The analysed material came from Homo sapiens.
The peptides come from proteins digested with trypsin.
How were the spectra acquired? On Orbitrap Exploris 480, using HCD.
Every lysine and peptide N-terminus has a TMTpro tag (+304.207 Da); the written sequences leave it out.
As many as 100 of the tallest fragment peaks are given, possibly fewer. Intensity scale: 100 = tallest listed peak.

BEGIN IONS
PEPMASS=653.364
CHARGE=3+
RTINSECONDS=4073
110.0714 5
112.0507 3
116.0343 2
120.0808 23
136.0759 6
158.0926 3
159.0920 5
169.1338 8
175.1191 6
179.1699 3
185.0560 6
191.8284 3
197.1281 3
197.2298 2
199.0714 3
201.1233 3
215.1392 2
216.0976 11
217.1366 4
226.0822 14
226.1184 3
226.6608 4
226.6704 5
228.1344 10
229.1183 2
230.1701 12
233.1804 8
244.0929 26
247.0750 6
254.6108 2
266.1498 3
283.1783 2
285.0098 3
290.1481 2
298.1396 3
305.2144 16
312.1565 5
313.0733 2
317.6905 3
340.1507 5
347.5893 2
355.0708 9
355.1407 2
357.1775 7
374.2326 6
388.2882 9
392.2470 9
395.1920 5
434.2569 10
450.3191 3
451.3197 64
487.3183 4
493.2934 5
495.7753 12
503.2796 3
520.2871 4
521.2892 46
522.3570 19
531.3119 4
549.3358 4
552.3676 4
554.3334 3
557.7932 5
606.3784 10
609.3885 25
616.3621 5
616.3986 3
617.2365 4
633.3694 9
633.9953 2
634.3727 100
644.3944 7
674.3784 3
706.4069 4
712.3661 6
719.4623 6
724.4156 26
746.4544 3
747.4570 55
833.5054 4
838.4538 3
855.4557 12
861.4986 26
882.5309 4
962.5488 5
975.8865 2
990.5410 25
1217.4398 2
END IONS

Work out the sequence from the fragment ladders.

A neutral mass of 1957.070 Da follows from the precursor at m/z 653.364 with charge 3+.

Beginning at water plus a proton (19.018), read the y ions from the C-terminus:
y1 451.3197: +432.3019 = K(+304.21)
y2 522.3570: +71.0373 = A
y3 609.3885: +87.0315 = S
y4 724.4156: +115.0271 = D
y5 855.4557: +131.0401 = M
Remainder from the last y ion to MH+: 1102.62 = a stretch that the mass alone does not identify

The b series goes from the N-terminus, and its starting value is a proton (1.007):
b1 392.2470: +391.2397 = S with the terminal +304.21
b2 521.2892: +129.0422 = E
b3 634.3727: +113.0835 = L/I
b4 747.4570: +113.0843 = L/I
b5 861.4986: +114.0416 = N
b6 990.5410: +129.0424 = E

From b 990.5410, y 855.4557 and the neutral mass: 113.09 = L/I

The matched peptide reads SELLNELMDSAK and has a calculated mass of 1957.069 Da. Telling L from I takes more than these masses.

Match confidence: secure
Peak labels:
216.0976 → internal NE-CO
226.0822 → internal NE-H2O
228.1344 → internal LN
244.0929 → internal NE
247.0750 → internal MD
305.2144 → whole tag
357.1775 → internal LNE
392.2470 → b1
451.3197 → y1
493.2934 → a2
503.2796 → b2-H2O
521.2892 → b2
522.3570 → y2
606.3784 → a3
609.3885 → y3
616.3621 → b3-H2O
634.3727 → b3
706.4069 → y4-H2O
719.4623 → a4
724.4156 → y4
747.4570 → b4
833.5054 → a5
855.4557 → y5
861.4986 → b5
962.5488 → a6
990.5410 → b6